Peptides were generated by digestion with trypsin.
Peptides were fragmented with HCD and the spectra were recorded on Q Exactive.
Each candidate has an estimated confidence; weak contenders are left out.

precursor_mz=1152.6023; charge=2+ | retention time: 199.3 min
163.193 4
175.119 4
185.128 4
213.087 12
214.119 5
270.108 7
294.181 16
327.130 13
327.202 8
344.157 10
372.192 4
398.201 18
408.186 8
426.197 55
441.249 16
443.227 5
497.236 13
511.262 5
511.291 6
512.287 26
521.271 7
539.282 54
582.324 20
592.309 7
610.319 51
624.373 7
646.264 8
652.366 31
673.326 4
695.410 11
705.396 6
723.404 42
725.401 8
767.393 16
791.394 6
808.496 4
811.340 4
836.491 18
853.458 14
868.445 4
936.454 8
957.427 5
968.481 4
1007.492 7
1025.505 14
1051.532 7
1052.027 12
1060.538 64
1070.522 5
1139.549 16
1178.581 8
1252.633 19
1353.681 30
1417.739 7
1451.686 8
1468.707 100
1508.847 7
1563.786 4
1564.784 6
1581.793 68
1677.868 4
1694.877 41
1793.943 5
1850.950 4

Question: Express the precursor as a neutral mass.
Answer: It comes to 2303.190 Da, via (m/z − 1.00728) × 2.

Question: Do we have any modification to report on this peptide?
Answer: Yes, the peptide has deamidation on N10.

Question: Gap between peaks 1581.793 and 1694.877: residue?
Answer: The interval measures 113.084 and matches leucine or isoleucine (L/I), residue mass 113.084.

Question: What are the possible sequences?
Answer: ALPDGGVIIN(deam)TLNGDQNVAFFK
Confidence: confident, 99%

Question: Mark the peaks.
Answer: 1468.707: y13+ | 1581.793: y14+ | 1060.538: y20++ | 426.197: internal PDGGV | 539.282: internal PDGGVI | 610.319: b7+ | 723.404: b8+ | 1694.877: y15+ | 1353.681: y12+ | 512.287: y4+ | 582.324: a7+ | 1252.633: y11+ | 836.491: b9+ | 1139.549: y10+ | 294.181: y2+ | 441.249: y3+ | 853.458: y7+ | 1025.505: y9+ | 327.130: internal PDGG | 213.087: internal PD | 1052.027: y20-NH3++ | 695.410: a8+ | 725.401: y6+ | 327.202: internal GGVI | 1451.686: y13-NH3+ | 1051.532: y20-H2O++ | 1007.492: y9-H2O+ | 270.108: internal PDG | 592.309: b7-H2O+ | 705.396: b8-H2O+ | 791.394: y14++ | 1564.784: y14-H2O+ 13C | 1793.943: y16+ | 214.119: internal NV | 1563.786: y14-H2O+ | 185.128: b2+ | 968.481: y8+ | 808.496: a9+ | 1850.950: y17+

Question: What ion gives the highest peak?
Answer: The peak at m/z 1468.707 is the ion y13+, which here means the last 13 residues (NTLNGDQNVAFFK), charge 1+.